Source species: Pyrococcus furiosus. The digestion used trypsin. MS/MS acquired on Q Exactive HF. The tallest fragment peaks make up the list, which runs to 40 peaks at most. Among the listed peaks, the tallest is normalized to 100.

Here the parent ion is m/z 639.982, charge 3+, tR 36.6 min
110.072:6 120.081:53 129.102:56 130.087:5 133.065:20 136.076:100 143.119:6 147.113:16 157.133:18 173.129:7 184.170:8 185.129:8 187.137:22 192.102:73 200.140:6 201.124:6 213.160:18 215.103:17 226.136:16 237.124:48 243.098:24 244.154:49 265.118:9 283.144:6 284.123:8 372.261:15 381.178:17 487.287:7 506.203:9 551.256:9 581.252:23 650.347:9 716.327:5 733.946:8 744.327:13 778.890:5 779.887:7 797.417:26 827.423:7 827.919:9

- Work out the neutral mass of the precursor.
  Using (m/z − 1.00728) × 3, the mass is 1916.924 Da.

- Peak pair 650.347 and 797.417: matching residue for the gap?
  Subtraction gives 147.070, which matches the residue mass of phenylalanine (F) (147.068).

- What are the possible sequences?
  YTPPADAEYLFYDKPK (confidence 98%)

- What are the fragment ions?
  imm F (120.081) | y1-H2O (129.102) | y1-NH3 (130.087) | imm Y (136.076) | y1 (147.113) | a2 (237.124) | b2 (265.118) | internal PAD (284.123) | y3 (372.261) | internal PPAD (381.178) | y4 (487.287) | y5 (650.347) | b7 (716.327) | y13²⁺ (778.890) | y6 (797.417) | y14²⁺ (827.423) | y14²⁺+i (827.919)

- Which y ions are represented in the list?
  y1, y3, y4, y5, y6, y13 and y14.